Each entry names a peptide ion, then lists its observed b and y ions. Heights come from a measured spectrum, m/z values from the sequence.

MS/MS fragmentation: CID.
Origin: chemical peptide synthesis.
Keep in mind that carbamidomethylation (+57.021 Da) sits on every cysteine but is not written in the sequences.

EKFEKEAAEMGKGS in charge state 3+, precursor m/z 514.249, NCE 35
163.0713	4	y2+
203.1103	3	b3++
240.1178	31	y5++
258.1448	3	b2+
291.1663	3	y3+
304.6391	3	y6++
331.6790	1	b5++
340.1576	5	y7++
348.1878	36	y4+
375.6762	3	y8++
396.2003	3	b6++
405.2133	6	b3+
431.7189	3	b7++
440.1975	6	y9++
467.2375	15	b8++
479.2282	68	y5+
504.2449	17	y10++
531.7587	5	b9++
534.2559	4	b4+
568.7662	19	y11++
597.2790	5	b10++
608.2708	33	y6+
642.3005	100	y12++
662.3508	4	b5+
679.3079	22	y7+
689.8372	10	b12++
718.3480	6	b13++
750.3451	8	y8+
879.3876	4	y9+
933.4677	1	b8+

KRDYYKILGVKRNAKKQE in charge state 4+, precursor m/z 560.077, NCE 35
239.8012	2	y6+++
276.1190	5	y2+
285.2033	2	b2+
291.8349	2	y7+++
360.8782	3	b8+++
363.6821	3	b5++
386.5632	3	y10+++
400.2303	17	b3+
404.2140	7	y3+
412.9082	2	b10+++
424.2578	10	y11+++
427.7296	60	b6++
437.2487	2	y7++
455.6065	2	b11+++
461.9525	34	y12+++
484.2716	71	b7++
501.2962	7	y8++
504.6508	9	y13+++
507.6402	6	b12+++
532.3090	10	y4+
540.8137	34	b8++
545.6545	7	b13+++
550.8304	10	y9++
563.2936	4	b4+
569.3244	4	b9++
579.3411	100	y10++
603.3461	3	y5+
612.0319	26	b15+++
613.3597	46	y15+++
618.8586	11	b10++
635.8831	99	y11++
651.7021	4	y16+++
654.7302	46	b16+++
682.9061	4	b11++
692.4252	65	y12++
697.4164	18	b17+++
703.7358	6	y17+++
717.3890	13	y6+
726.3569	30	b5+
756.4727	19	y13++
760.9567	2	b12++
817.9781	3	b13++
838.0043	4	y14++
853.4966	2	b14++
854.4519	22	b6+
873.4901	2	y7+
917.5441	5	b15++
967.5359	3	b7+
981.5916	1	b16++

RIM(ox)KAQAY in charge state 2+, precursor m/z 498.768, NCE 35
182.0812	8	y1+
253.1183	8	y2+
270.1924	4	b2+
308.6836	4	b5++
364.1758	25	y6++
372.7129	8	b6++
381.1768	4	y3+
408.2314	58	b7++
417.2278	100	b3+
420.7178	12	y7++
545.3228	12	b4+
580.3090	4	y5+
616.3599	21	b5+
727.3444	12	y6+
744.4185	17	b6+
815.4556	4	b7+

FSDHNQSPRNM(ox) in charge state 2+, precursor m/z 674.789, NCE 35
235.1077	6	b2+
280.0962	3	y2+
301.1219	3	b5++
436.1973	6	y3+
487.1936	24	b4+
500.2249	70	y8++
533.2501	73	y4+
557.7383	27	y9++
592.2656	39	b10++
601.2365	70	b5+
620.2820	100	y5+
729.2951	33	b6+
748.3406	27	y6+
816.3271	79	b7+
862.3836	64	y7+
1069.4810	9	b9+

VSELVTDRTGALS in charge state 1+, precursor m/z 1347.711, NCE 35
429.2344	2	b4+
528.3028	2	b5+
604.3413	100	y6+
719.3682	3	y7+
744.3774	2	b7+
820.4159	4	y8+
900.4785	21	b8+
919.4843	6	y9+
1001.5262	7	b9+
1032.5684	83	y10+
1058.5476	6	b10+
1129.5848	17	b11+
1161.6110	8	y11+
1242.6688	86	b12+
1248.6431	3	y12+

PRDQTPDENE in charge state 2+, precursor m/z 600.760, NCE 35
254.1611	1	b2+
262.1034	18	y2+
369.1881	4	b3+
391.1460	10	y3+
405.6907	18	b7++
470.2120	11	b8++
497.2467	19	b4+
506.1729	14	y4+
527.2334	100	b9++
552.2336	18	y9++
704.2733	14	y6+
810.3741	41	b7+
939.4166	51	b8+
947.3589	5	y8+
1053.4596	8	b9+
1103.4600	2	y9+

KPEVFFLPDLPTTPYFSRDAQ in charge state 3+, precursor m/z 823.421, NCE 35
454.2660	5	b4+
489.2416	5	y4+
492.2327	21	y8++
537.2869	6	b9++
542.7565	12	y9++
576.2736	12	y5+
593.8290	8	b10++
601.3344	3	b5+
641.8068	44	y11++
642.3553	50	b11++
692.8792	6	b12++
698.3488	10	y12++
723.3420	14	y6+
743.4030	48	b13++
748.4028	9	b6+
755.8622	2	y13++
791.9294	6	b14++
804.3887	42	y14++
860.9307	4	y15++
861.4869	38	b7+
873.4611	7	b15++
886.4053	7	y7+
934.4649	2	y16++
946.9953	5	b16++
958.5397	2	b8+
983.4581	100	y8+
990.5113	7	b17++
1007.9991	2	y17++
1057.5333	1	y18++
1068.5619	11	b18++
1073.5667	12	b9+
1084.5059	10	y9+
1126.0753	8	b19++
1161.5939	62	b20++
1170.5809	2	y20++
1185.5535	5	y10+
1186.6506	47	b10+
1282.6062	19	y11+
1283.7035	12	b11+
1384.7511	4	b12+
1485.7988	9	b13+

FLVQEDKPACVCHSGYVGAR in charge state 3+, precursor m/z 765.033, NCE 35
261.1598	23	b2+
303.1775	4	y3+
355.1850	4	y7++
360.2282	11	b3+
402.2459	4	y4+
423.7145	10	y8++
488.2867	4	b4+
503.7298	10	y9++
553.2640	6	y10++
565.3093	6	y5+
594.7896	1	b10++
617.3293	7	b5+
622.3307	28	y6+
633.2794	45	y11++
668.7979	6	y12++
709.3628	52	y7+
717.3243	89	y13++
724.3391	3	b12++
732.3563	14	b6+
781.3718	72	y14++
792.8685	10	b13++
836.3845	14	b14++
838.8853	56	y15++
846.4217	30	y8+
860.4512	4	b7+
864.8953	3	b15++
903.4065	72	y16++
946.4269	6	b16++
967.4358	62	y17++
995.9611	6	b17++
1006.4523	24	y9+
1016.9700	100	y18++
1024.4718	3	b18++
1028.5411	6	b9+
1059.9904	7	b19++
1073.5121	1	y19++
1105.5208	7	y10+
1188.5718	4	b10+
1265.5514	3	y11+
1287.6401	6	b11+
1433.6412	8	y13+
1447.6708	4	b12+

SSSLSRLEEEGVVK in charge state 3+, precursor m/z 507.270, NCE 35
175.0713	5	b2+
366.2060	1	b7++
402.2711	1	y4+
430.7273	2	b8++
495.2485	86	b9++
529.7957	3	y9++
531.3137	2	y5+
573.3117	15	y10++
629.8537	17	y11++
637.8148	2	b12++
660.3563	5	y6+
673.3698	100	y12++
716.8857	4	y13++
789.3989	1	y7+

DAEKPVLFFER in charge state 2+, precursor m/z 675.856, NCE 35
316.1139	3	b3+
451.2299	3	y3+
454.2554	2	y7++
518.3029	15	y8++
582.8242	3	y9++
598.2984	6	y4+
618.3428	16	y10++
640.3301	1	b6+
711.3824	6	y5+
753.4141	2	b7+
810.4509	3	y6+
900.4825	2	b8+
907.5036	100	y7+
1035.5986	4	y8+
1176.5935	1	b10+

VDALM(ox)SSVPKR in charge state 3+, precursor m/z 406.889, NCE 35
215.1026	12	b2+
286.1397	3	b3+
337.2032	2	y6++
400.2667	4	y3+
410.7209	7	y7++
467.2629	13	y8++
502.7815	100	y9++
560.2950	57	y10++

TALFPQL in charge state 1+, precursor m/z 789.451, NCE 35
357.2133	100	y3+
433.2445	2	b4+
504.2816	17	y4+
530.2973	2	b5+
617.3657	9	y5+
658.3559	9	b6+

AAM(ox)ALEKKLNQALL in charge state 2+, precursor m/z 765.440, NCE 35
245.1860	3	y2+
290.1169	18	b3+
316.2231	3	y3+
361.1540	33	b4+
366.1915	1	b7++
400.2554	1	y7++
430.2390	3	b8++
444.2816	7	y4+
464.3029	2	y8++
474.2381	35	b5+
486.7810	4	b9++
528.8242	4	y9++
543.8024	7	b10++
558.3246	16	y5+
585.3663	12	y10++
603.2807	51	b6+
607.8317	23	b11++
620.8848	24	y11++
643.3503	48	b12++
671.4086	8	y6+
694.4025	27	y12++
699.8923	100	b13++
729.9211	9	y13++
731.3756	7	b7+
799.5036	38	y7+
859.4706	25	b8+
927.5986	60	y8+
972.5547	42	b9+
1056.6411	45	y9+
1086.5975	24	b10+
1169.7252	18	y10+
1214.6561	4	b11+
1240.7623	14	y11+
1285.6932	4	b12+